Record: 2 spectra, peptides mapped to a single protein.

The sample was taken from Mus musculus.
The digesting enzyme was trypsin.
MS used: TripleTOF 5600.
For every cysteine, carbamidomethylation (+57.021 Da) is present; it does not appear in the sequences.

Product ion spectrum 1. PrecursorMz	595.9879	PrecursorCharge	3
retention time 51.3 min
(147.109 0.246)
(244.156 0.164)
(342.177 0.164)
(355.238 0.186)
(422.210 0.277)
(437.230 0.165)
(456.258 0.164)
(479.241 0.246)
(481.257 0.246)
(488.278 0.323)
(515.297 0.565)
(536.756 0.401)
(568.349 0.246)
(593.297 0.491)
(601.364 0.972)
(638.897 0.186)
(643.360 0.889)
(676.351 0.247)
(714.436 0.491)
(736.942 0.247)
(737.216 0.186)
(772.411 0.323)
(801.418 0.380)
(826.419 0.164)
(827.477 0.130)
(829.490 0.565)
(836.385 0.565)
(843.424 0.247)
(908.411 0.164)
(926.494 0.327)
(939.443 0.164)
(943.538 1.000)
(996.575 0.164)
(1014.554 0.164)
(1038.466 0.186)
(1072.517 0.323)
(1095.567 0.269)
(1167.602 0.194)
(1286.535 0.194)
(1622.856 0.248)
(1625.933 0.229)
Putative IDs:
1. GRSTLQEANDILNNLK 0.99
Ion assignments:
943.538,y8
601.364,y5
643.360,b6
515.297,b5
829.490,y7
593.297,b11^2+
536.756,b10^2+
926.494,y8-NH3
488.278,y4
1072.517,b10
843.424,b8
479.241,b9^2+
342.177,internal-LNN
826.419,b8-NH3
1014.554,y9

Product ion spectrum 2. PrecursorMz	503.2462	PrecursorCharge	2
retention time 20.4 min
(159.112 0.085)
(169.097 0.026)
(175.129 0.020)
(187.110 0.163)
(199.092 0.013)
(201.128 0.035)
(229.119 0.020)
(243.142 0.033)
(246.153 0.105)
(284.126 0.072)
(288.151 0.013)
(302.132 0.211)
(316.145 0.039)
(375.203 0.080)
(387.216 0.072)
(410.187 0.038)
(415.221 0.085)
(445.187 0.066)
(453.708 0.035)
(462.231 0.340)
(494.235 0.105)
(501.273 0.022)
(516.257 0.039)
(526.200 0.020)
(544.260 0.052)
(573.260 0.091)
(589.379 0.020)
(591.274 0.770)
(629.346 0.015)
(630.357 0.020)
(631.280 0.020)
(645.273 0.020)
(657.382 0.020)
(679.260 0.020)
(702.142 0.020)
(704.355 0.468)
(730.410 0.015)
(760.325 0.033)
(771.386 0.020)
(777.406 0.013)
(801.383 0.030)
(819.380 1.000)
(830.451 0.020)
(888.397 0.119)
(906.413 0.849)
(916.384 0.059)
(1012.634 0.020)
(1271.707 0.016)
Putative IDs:
1. VSDLESEAR 0.99
Ion assignments:
819.380,y7
906.413,y8
591.274,y5
704.355,y6
462.231,y4
302.132,b3
187.110,b2
888.397,y8-H2O
246.153,y2
494.235,precursor-H2O^2+
573.260,y5-H2O
415.221,b4
159.112,a2
375.203,y3
284.126,b3-H2O
544.260,b5
453.708,y8^2+
760.325,b7
801.383,y7-H2O
169.097,b2-H2O
229.119,internal-DL

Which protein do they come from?
Laminin subunit gamma-1 (Lamc1, P02468).